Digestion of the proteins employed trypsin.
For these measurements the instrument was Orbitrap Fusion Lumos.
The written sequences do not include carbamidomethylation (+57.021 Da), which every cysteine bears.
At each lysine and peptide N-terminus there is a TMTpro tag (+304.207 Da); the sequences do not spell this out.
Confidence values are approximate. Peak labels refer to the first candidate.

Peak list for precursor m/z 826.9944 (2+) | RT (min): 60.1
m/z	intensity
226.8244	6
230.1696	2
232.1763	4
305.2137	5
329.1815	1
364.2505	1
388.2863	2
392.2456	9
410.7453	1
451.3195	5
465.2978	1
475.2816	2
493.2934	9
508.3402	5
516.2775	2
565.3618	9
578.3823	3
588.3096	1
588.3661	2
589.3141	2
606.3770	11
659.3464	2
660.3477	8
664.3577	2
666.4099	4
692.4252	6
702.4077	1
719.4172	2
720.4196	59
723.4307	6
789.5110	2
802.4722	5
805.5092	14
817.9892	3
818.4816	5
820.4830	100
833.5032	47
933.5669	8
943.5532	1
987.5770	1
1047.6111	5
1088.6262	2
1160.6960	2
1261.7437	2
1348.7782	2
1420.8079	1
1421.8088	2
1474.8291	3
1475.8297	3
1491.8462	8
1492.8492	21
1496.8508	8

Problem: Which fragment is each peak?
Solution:
- 451.3195: y1
- 508.3402: y2
- 565.3618: y3
- 666.4099: y4
- 723.4307: y5
- 820.4830: y6
- 410.7453: y6(2+)
- 933.5669: y7
- 1047.6111: y8
- 1160.6960: y9
- 1261.7437: y10
- 392.2456: b1
- 493.2934: b2
- 606.3770: b3
- 720.4196: b4
- 833.5032: b5
- 987.5770: b7
- 1088.6262: b8
- 802.4722: y6-18
- 475.2816: b2-18
- 588.3661: b3-18
- 702.4077: b4-18
- 364.2505: a1
- 465.2978: a2
- 578.3823: a3
- 692.4252: a4
- 805.5092: a5
- 817.9892: p-18(2+)
- 818.4816: p-17(2+)
- 329.1815: internal TLN
- 305.2137: whole tag

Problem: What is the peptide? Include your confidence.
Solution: STLNIPGTGGK (confidence 99%)